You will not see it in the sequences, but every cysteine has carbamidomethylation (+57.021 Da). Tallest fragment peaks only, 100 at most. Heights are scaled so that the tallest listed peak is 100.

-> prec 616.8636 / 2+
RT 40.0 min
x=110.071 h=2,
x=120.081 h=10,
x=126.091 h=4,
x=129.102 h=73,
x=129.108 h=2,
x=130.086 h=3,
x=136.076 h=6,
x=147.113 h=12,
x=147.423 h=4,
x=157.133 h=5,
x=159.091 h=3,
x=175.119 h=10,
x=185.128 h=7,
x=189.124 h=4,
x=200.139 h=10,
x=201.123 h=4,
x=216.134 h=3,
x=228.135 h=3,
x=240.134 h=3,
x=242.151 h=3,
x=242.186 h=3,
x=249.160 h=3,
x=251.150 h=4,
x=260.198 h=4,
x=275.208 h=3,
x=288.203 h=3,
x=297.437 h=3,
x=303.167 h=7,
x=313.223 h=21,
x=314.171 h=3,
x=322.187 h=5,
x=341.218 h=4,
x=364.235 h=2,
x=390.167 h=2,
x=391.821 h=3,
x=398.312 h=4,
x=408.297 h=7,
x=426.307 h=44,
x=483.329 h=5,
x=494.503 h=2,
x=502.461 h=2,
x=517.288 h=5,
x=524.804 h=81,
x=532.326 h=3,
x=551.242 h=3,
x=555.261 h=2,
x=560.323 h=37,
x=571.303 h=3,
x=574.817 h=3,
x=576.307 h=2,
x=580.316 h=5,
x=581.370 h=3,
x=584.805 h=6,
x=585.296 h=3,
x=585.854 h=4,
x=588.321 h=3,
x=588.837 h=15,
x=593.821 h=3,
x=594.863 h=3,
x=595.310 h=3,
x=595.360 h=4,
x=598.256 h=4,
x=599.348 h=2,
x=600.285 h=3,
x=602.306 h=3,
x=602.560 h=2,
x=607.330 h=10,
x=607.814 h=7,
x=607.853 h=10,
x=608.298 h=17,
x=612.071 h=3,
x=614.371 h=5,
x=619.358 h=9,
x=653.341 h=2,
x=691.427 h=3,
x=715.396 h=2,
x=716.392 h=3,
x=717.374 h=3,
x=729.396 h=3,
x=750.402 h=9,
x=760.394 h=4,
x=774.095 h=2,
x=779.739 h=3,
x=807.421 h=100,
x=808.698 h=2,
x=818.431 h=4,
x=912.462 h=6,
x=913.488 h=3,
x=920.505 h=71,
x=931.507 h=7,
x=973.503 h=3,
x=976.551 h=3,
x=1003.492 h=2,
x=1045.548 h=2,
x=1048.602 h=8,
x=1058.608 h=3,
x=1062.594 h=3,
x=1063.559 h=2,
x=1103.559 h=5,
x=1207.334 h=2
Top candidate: IAKIGMSMLIR
P(correct): 0.99
Formula: C54H101N15O13S2
Monoisotopic mass: 1231.7145 Da
Share of listed intensity explained: 54%
Observed mass: 1231.713 Da
Residues whose order the peaks leave open: M8-L9
Labelled peaks:
m/z 807.421: y7
m/z 524.804: y9^2
m/z 920.505: y8
m/z 426.307: b4
m/z 560.323: y10^2
m/z 313.223: b3
m/z 200.139: internal-AK
m/z 175.119: y1
m/z 619.358: y5
m/z 750.402: y6
m/z 1048.602: y9
m/z 408.297: b4-H2O
m/z 185.128: b2
m/z 483.329: b5
m/z 614.371: b6
m/z 157.133: a2
m/z 398.312: a4
m/z 532.326: y4
m/z 242.186: internal-KI
m/z 1058.608: b10
m/z 288.203: y2

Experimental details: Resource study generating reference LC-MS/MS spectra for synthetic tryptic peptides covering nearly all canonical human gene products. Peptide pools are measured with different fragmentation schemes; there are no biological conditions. Conditions of this sample: run type: standard. Fragmentation: HCD. Origin: chemical peptide synthesis.